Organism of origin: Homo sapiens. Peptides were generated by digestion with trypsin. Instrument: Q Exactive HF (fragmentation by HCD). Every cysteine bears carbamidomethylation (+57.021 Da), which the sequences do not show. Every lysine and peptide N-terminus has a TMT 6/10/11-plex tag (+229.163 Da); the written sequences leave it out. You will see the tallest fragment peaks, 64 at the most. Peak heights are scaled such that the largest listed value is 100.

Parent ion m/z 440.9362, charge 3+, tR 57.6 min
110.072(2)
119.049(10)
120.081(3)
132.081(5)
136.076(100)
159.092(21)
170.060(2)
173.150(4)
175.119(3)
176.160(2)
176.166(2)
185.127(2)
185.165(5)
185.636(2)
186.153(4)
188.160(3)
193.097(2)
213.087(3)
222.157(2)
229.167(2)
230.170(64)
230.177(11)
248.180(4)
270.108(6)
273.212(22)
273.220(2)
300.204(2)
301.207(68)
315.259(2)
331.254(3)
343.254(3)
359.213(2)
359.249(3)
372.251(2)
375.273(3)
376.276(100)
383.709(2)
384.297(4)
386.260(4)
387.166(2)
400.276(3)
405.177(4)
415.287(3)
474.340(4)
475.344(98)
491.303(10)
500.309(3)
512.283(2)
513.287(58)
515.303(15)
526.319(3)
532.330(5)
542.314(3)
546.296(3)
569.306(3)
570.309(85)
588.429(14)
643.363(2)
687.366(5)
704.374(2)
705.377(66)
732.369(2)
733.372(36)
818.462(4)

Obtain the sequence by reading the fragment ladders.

Neutral precursor mass: 1319.787 Da, from m/z 440.9362 at charge 3+.

Reading from the C-terminal end, the y series starts at water plus a proton (19.018):
y1 376.276: +357.258 = K(+229.16)
y2 475.344: +99.068 = V
y3 588.429: +113.085 = L/I
Gap between the last y ion and the whole peptide (MH+): 732.37 = an unread stretch

b ions in order from the N-terminus, measured from a proton (1.007):
b1 301.207: +300.200 = A with the terminal +229.16
b3 513.287: +212.080 = maybe D + P; order not shown
b4 570.309: +57.022 = G
b5 733.372: +163.063 = Y
MH+ minus water minus the last b ion: 569.41 = an unread stretch

Putting the steps together: A[212.080]GYLVK. This is not a full sequence. L is written for L/I.

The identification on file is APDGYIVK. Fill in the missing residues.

Gap 212.080 -> PD (212.080)
Calculated mass 1319.785 Da; observed 1319.787 Da.

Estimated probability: 0.99
Matched peaks: 136.076 [immonium Y], 213.087 [int(PD)], 230.170 [whole tag], 270.108 [int(PDG)], 273.212 [a1], 301.207 [b1], 359.249 [y1-NH3], 376.276 [y1], 475.344 [y2], 513.287 [b3], 542.314 [a4], 570.309 [b4], 588.429 [y3], 705.377 [a5], 733.372 [b5]